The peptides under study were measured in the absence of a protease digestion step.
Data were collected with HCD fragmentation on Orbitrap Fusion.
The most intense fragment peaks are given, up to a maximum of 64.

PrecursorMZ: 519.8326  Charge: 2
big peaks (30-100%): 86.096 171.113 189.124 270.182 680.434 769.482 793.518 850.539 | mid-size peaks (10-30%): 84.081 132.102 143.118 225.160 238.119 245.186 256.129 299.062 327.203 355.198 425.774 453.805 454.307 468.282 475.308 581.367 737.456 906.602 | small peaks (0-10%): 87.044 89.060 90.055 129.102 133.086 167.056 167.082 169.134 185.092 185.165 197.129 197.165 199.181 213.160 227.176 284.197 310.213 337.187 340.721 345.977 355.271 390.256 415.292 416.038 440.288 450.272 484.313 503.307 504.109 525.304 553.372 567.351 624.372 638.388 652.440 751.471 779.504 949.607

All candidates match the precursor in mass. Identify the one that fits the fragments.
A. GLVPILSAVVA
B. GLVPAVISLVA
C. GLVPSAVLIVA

Candidate C. Ion matches (b and y): 9 for A, 8 for B and 11 for C.

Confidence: 99%
What each peak is:
ion	m/z
imm(L/I)	86.096
y1	90.055
a2	143.118
internal PS-H2O	167.082
internal VP-CO	169.134
b2	171.113
internal PS	185.092
internal LV-CO	185.165
y2	189.124
internal VP	197.129
internal LI-CO	199.181
internal LV	213.160
internal LI	227.176
internal PSA-H2O	238.119
internal PSA	256.129
b3	270.182
y3-H2O	284.197
internal LVP	310.213
internal VPSA	355.198
y4	415.292
internal PSAVL	468.282
b6	525.304
b7	624.372
b8	737.456
y8-H2O	751.471
y8	769.482
b9	850.539
b10	949.607
Probably co-isolated: KLLEPVLLL [z=2] - y1 132.102, y2 245.186, b3 355.271, b4 484.313, b5 581.367, b6 680.434, b7 793.518, b8 906.602